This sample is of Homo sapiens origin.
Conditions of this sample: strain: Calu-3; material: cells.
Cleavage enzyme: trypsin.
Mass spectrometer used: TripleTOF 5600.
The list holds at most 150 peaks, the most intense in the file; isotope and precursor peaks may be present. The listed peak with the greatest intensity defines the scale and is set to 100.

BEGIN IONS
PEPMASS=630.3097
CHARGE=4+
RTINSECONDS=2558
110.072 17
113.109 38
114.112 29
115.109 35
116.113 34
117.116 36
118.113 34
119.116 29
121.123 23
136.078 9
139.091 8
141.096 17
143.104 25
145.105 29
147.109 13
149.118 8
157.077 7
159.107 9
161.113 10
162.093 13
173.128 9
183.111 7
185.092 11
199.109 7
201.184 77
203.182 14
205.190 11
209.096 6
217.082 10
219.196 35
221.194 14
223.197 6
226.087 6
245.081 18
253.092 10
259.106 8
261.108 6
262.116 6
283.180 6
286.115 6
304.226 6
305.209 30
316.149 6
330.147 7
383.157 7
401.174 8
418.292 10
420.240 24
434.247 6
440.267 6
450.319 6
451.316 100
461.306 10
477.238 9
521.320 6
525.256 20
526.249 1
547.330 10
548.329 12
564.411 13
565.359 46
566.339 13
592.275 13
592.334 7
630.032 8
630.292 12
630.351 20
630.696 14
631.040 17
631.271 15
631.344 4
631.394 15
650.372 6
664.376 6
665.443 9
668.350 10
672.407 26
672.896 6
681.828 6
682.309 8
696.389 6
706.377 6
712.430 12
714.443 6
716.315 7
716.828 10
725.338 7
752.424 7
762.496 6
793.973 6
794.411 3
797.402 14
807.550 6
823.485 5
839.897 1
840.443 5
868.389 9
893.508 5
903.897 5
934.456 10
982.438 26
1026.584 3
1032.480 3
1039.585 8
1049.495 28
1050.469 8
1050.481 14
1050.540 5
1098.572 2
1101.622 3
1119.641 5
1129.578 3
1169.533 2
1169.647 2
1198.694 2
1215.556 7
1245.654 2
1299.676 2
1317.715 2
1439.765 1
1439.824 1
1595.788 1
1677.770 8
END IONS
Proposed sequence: (+304.21)-DTFEHDPSESIDEFNK(+304.21)
How sure: 0.99
Share of listed intensity explained: 38%
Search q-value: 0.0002
Taxon: Homo sapiens
Precursor neutral mass: 2517.210 Da
Stretches of unproven order: T2-F3, P7-S10, I11-D12
Peak identities:
110.072 → Imm-H
113.109 → reporter
114.112 → reporter
115.109 → reporter
116.113 → reporter
117.116 → reporter
118.113 → reporter
119.116 → reporter
283.180 → y2++
316.149 → internal SID
420.240 → b1+
451.316 → y1+
525.256 → b6++
548.329 → y2-NH3+
565.359 → y2+
668.350 → b3+
712.430 → y3+
716.315 → b10-H2O++
725.338 → b10++
797.402 → b4+
903.897 → b13++
934.456 → b5+
1049.495 → b6+
1215.556 → b8-H2O+
1677.770 → b12+